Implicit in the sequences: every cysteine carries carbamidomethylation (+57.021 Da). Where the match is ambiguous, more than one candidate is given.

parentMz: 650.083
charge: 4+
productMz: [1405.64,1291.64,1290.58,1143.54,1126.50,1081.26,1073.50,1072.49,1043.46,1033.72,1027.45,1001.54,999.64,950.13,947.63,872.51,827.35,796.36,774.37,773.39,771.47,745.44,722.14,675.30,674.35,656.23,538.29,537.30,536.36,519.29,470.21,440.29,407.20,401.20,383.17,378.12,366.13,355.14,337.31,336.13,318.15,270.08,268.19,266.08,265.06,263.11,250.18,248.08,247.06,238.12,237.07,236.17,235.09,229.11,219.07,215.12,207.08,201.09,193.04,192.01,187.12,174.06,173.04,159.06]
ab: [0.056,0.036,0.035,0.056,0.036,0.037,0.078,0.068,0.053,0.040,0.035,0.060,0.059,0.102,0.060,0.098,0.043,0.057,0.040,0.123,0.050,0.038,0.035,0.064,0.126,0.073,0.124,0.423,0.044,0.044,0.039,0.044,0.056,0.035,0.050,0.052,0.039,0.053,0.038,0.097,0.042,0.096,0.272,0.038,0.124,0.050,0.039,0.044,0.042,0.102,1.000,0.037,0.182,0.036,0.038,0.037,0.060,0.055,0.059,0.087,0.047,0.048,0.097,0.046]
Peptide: TYTAYVDLEK[Label:13C(6)15N(2)]DFAAEVVHPGDLK[Label:13C(6)15N(2)] (99%)
Modified residues: a heavy SILAC label on K10 and a heavy SILAC label on K23; Monoisotopic mass: 2596.3032 Da; Share of listed intensity explained: 60%; From protein: Tyrosine--tRNA ligase, cytoplasmic (YARS1, P54577); Position in protein: 288-310; Protein's organism: Homo sapiens; Precursor neutral mass: 2596.303 Da
Peak identities: 237.07 -> a2+, 537.30 -> y5+, 268.19 -> y2+, 674.35 -> y6+, 265.06 -> b2+, 538.29 -> y5+ isotope, 773.39 -> y7+, 950.13 -> y17++, 872.51 -> y8+, 192.01 -> y3++, 675.30 -> y6+ isotope, 1001.54 -> y9+, 999.64 -> y18++, 796.36 -> b7-H2O+, 1405.64 -> y13+, 1143.54 -> y11+, 383.17 -> y3+, 771.47 -> y14++, 519.29 -> y5-H2O+, 440.29 -> y4+, 247.06 -> b2-H2O+, 774.37 -> y7+ isotope, 366.13 -> b3+, 250.18 -> y2-H2O+, 1081.26 -> y19++

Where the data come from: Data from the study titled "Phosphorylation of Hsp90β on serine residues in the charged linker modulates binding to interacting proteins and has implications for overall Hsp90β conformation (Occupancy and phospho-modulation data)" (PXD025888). Species of origin: Homo sapiens. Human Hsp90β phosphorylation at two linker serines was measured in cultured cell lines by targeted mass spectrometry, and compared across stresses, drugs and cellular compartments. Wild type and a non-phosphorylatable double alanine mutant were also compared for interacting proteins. Acquired on Orbitrap Fusion. Fragments were measured at unit resolution, so match them within 0.5 m/z.